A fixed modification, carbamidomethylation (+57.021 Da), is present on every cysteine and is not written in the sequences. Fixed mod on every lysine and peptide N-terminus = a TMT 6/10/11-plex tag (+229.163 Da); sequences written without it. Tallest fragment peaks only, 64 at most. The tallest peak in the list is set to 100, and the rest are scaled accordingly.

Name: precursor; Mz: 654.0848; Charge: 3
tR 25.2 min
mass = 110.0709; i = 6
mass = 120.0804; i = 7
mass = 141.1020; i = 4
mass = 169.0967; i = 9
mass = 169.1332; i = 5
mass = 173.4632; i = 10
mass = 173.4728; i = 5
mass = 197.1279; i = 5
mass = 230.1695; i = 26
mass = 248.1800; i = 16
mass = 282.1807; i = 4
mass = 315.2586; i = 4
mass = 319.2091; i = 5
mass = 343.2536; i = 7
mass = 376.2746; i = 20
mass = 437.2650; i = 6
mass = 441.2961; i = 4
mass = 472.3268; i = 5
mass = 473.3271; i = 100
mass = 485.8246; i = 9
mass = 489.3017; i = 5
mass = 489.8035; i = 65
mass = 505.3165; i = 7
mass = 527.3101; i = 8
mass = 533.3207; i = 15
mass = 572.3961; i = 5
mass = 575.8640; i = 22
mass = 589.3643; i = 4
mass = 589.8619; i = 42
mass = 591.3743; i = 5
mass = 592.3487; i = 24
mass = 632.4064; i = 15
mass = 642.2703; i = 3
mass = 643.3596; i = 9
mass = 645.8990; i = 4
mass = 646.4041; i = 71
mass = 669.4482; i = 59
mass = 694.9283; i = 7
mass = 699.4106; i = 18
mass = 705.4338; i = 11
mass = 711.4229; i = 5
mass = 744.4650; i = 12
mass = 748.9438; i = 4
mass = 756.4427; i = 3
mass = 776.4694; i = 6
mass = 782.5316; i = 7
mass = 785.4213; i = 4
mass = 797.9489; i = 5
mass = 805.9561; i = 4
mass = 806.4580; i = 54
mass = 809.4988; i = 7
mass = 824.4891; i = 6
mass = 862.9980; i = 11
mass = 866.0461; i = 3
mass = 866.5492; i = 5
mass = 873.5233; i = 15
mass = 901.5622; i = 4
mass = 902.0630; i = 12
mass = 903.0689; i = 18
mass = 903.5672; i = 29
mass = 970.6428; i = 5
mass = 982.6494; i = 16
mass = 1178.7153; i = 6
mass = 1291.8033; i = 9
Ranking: {"IYKDSLLPVPK": "99%"}
Chemical formula: C85[13C]12H161N16[15N]3O22
Theoretical neutral mass: 1959.2377 Da
Cleavages seen: 8 of 10
Organism: Chaetomium thermophilum
Measured neutral mass: 1959.233 Da
Stretches of unproven order: Y2-D4
Peak labels:
169.1332: int PV-CO
197.1279: int PV
230.1695: whole tag
315.2586: a1
343.2536: b1
376.2746: y1
473.3271: y2
489.8035: b4^2
533.3207: b5^2
572.3961: y3
589.8619: b6^2
646.4041: b7^2
669.4482: y4
694.9283: b8^2
744.4650: b9^2
782.5316: y5
809.4988: y10^2
982.6494: y7
1178.7153: b6
1291.8033: b7

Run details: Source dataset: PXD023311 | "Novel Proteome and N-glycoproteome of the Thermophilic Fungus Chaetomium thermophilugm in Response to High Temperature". The sample is from Thermochaetoides thermophila. Sample conditions: strain: CGMCC 3.17990; material: mycelium; medium: CCM medium; time: 3 days growth; temperature: 30, 50 and 55 °C mixed in one TMT set; fraction: 7. The proteins were cleaved with trypsin. Instrument used: Q Exactive Plus. Fragmentation used: HCD.